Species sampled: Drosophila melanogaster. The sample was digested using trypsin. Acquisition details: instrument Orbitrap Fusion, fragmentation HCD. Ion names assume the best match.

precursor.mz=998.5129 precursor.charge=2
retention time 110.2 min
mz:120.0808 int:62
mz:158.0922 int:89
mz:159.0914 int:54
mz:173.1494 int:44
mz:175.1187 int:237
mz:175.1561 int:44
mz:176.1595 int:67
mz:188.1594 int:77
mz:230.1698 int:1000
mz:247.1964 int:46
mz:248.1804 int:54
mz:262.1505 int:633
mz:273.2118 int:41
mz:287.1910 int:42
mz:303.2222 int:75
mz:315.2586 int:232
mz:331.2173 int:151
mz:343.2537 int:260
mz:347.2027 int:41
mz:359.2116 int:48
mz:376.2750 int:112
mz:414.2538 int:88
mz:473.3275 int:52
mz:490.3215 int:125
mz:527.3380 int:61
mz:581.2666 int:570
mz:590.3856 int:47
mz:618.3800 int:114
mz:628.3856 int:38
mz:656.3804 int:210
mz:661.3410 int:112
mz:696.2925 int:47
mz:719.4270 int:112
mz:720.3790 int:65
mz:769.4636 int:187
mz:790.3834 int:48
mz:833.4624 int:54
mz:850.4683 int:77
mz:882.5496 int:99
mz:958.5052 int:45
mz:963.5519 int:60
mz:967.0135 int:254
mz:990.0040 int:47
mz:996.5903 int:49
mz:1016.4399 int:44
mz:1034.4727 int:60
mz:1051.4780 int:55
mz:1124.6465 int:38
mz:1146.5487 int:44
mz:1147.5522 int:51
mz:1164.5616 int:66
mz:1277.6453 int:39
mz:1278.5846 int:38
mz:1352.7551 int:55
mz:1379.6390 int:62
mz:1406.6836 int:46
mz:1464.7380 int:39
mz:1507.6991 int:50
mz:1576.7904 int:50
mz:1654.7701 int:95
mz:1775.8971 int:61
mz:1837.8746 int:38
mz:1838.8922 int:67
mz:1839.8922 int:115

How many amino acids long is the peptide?
Residue count: 14.

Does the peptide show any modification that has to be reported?
Yes. Modification(s): a TMT 6/10/11-plex tag on the N-terminus.

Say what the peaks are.
y1 +R	175.1187
y3 +TA	347.2027
y5 +QW	661.3410
y6 +E	790.3834
y9 +LNE	1146.5487
b1 +[+229.1629]-L	343.2537
b2 +F	490.3215
b3 +Q	618.3800
b4 +T	719.4270
b5 +M	850.4683
b6 +L	963.5519
y1-NH3	158.0922
y8-NH3	1016.4399
a1	315.2586
a3	590.3856
prec-NH3 2+	990.0040
immonium F	120.0808
immonium W	159.0914
whole tag	230.1698
y9 isotope	1147.5522

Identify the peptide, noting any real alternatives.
{"[+229.1629]-LFQTMLNEEQWTAR": "99%"}

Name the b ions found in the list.
b1, b2, b3, b4, b5 and b6.